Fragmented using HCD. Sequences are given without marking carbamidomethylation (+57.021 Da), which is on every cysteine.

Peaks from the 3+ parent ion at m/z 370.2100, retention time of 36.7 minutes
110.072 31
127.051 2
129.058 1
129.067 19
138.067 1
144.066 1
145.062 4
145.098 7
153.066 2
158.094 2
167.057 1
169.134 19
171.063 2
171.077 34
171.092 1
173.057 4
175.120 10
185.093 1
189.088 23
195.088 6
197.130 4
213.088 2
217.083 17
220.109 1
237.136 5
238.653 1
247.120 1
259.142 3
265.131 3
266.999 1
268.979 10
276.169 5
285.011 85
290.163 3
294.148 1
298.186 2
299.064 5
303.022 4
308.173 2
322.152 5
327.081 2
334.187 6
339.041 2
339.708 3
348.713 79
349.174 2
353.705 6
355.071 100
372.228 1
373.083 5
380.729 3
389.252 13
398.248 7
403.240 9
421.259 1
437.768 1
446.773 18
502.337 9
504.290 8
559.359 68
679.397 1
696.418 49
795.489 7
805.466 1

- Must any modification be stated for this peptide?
  No, none.

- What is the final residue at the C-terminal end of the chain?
  Arginine (R)

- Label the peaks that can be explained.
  {"y1": 175.120, "y2": 276.169, "y3": 389.252, "y4": 502.337, "y5": 559.359, "y6": 696.418, "y6^2+": 348.713, "y7": 795.489, "y7^2+": 398.248, "y8^2+": 446.773, "y8^3+": 298.186, "y9^2+": 504.290, "b2": 217.083, "y1-17": 158.094, "y2-17": 259.142, "y3-17": 372.228, "y6-17": 679.397, "y6-18^2+": 339.708, "y8-18^2+": 437.768, "a2": 189.088, "internal PV-28": 169.134, "internal DP-28": 185.093, "internal HG": 195.088, "internal PV": 197.130, "internal DP": 213.088, "internal VH": 237.136, "internal HGL": 308.173, "internal PVH": 334.187, "internal HGLL": 421.259, "Imm-H": 110.072}

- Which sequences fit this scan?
  #1 TDPVHGLLTR [secure, 99%]